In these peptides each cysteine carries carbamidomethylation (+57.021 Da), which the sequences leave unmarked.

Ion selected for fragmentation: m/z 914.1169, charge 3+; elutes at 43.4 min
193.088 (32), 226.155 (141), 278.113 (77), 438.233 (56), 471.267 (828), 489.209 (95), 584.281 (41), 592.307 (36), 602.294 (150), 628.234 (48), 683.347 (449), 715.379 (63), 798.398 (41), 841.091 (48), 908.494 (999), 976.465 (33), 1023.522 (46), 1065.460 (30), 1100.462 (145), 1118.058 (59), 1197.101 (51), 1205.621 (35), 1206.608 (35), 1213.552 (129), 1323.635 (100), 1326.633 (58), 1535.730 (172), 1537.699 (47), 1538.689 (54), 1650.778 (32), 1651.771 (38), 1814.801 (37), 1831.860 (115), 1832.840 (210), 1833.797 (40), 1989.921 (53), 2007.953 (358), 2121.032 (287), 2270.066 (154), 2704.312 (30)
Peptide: GYGAGTIIGGTKEPDNWDPKPDPQAR
Match confidence: fairly high
Chemical formula: C120H182N34O40 | Calculated mass: 2739.3253 Da | Intensity explained: 78% | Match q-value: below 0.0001 | Protein match: FAD dependent oxidoreductase domain-containing protein (SMACR_02862, A0A8S8ZS38) | Organism: Sordaria macrospora | Stretches of unproven order: G1-G3, A4-I7, G9-E13, P14-D15, N16-W17, P19-K20, P21-D22, P23-R26
Identified fragments:
193.088 32 n/a
226.155 141 int PK
278.113 77 b3
438.233 56 int DPKP
471.267 828 y4
489.209 95 b6-H2O
584.281 41 n/a
592.307 36 n/a
602.294 150 b7-H2O
628.234 48 int PDNWD
683.347 449 y6
715.379 63 b8-H2O
798.398 41 n/a
841.091 48 n/a
908.494 999 y8
976.465 33 n/a
1023.522 46 y9
1065.460 30 n/a
1100.462 145 n/a
1118.058 59 n/a
1197.101 51 n/a
1205.621 35 b13
1206.608 35 n/a
1213.552 129 n/a
1323.635 100 y11
1326.633 58 n/a
1535.730 172 y13
1537.699 47 n/a
1538.689 54 n/a
1650.778 32 n/a
1651.771 38 n/a
1814.801 37 n/a
1831.860 115 n/a
1832.840 210 b18
1833.797 40 n/a
1989.921 53 n/a
2007.953 358 y18
2121.032 287 y19
2270.066 154 b22
2704.312 30 n/a

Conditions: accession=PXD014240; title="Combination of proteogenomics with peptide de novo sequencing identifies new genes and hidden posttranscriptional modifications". The sample originates from Sordaria macrospora. Conditions of this sample: strain: R19027 (wild type); genotype: wild type; genome: PRJNA391581; material: mycelium; time: 7 days; medium: BMM liquid medium; method: trypsin digestion, pH 8. Digestion enzyme: trypsin.